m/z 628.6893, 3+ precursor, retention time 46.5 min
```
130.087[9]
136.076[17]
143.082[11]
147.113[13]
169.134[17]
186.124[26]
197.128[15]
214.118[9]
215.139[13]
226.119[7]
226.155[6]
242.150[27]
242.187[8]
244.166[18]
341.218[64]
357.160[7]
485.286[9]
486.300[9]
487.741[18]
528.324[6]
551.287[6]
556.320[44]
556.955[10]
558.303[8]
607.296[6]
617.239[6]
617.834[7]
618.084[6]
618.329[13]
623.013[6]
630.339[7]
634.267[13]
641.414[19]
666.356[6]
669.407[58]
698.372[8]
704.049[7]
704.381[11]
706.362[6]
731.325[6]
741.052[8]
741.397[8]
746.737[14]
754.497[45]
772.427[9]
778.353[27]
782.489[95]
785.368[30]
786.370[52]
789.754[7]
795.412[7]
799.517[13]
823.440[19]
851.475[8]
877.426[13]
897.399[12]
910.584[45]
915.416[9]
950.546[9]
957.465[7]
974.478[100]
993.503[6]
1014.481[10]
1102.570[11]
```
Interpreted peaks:
  147.11 y1 +K
  244.17 y2 +P
  341.22 y3 +P
  618.33 y5 +YN
  778.35 y6 +C(cam)
  877.43 y7 +V
  974.48 y8 +P
  487.74 y8(2+)
  1102.57 y9 +K
  186.12 b3(2+) +RTI
  485.29 b4 +N
  556.32 b5 +A
  669.41 b6 +L
  782.49 b7 +L
  910.58 b8 +K
  772.43 b13(2+)
  130.09 y1-NH3
  226.16 y2-H2O
  528.32 a5
  641.41 a6
  754.50 a7
  623.01 precursor-NH3(3+)
  169.13 int. PV-CO
  197.13 int. PV
  215.14 int. TI
  242.19 int. LK
  357.16 int. PVC(cam)
  634.27 int. PVC(cam)YN
  136.08 imm. Y
Potential peptides:
1) RTINALLKPVC(cam)YNPPK | 99%
Mods: carbamidomethylation on C11 | Chemical formula: C85H142N24O22S | Mass error: +0.5 ppm | Intensity explained: 66% | Protein match: Zinc finger protein 518A (ZNF518A, Q6AHZ1) | Protein positions: 1382-1397 | Taxon: Homo sapiens | Observed mass: 1883.046 Da

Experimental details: Taxon: Homo sapiens. Recorded for this sample: strain: U2OS; treatment: hydroxyurea; time: 24 h; extract: His10-SUMO-2 conjugate purification (denaturing). Digestion was done with trypsin. These are HCD spectra.